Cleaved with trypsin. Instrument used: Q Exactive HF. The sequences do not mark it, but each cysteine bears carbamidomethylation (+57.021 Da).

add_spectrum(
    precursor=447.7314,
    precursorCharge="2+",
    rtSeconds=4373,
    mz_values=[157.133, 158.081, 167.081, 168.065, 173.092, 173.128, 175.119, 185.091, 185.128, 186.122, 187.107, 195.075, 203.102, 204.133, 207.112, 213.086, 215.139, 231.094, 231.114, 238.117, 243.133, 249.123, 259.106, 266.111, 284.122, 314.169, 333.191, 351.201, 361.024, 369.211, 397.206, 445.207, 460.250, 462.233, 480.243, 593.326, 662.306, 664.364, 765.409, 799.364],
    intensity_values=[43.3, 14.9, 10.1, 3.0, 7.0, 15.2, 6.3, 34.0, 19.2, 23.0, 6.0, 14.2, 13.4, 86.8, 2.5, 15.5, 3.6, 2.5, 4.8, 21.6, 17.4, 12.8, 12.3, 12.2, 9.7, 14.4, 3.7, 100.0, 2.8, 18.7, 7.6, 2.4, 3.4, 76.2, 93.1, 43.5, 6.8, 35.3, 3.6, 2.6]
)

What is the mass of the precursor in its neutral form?
The m/z less the proton mass (1.00728), all multiplied by 2, is 893.448 Da.

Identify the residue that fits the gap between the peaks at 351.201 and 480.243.
Measured gap 129.042 versus residue mass 129.043: a match to glutamate (E).

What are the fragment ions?
m/z 204.133: y2 +GK
m/z 351.201: y3 +F
m/z 480.243: y4 +E
m/z 593.326: y5 +I
m/z 664.364: y6 +A
m/z 765.409: y7 +T
m/z 231.094: b2 +ET
m/z 186.122: y2-18
m/z 187.107: y2-17
m/z 333.191: y3-18
m/z 462.233: y4-18
m/z 213.086: b2-18
m/z 284.122: b3-18
m/z 397.206: b4-18
m/z 203.102: a2
m/z 157.133: internal AI-28
m/z 173.092: internal TA
m/z 185.128: internal AI
m/z 215.139: internal IE-28
m/z 243.133: internal IE
m/z 314.169: internal AIE

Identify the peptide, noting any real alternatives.
1) ETAIEFGK - 0.99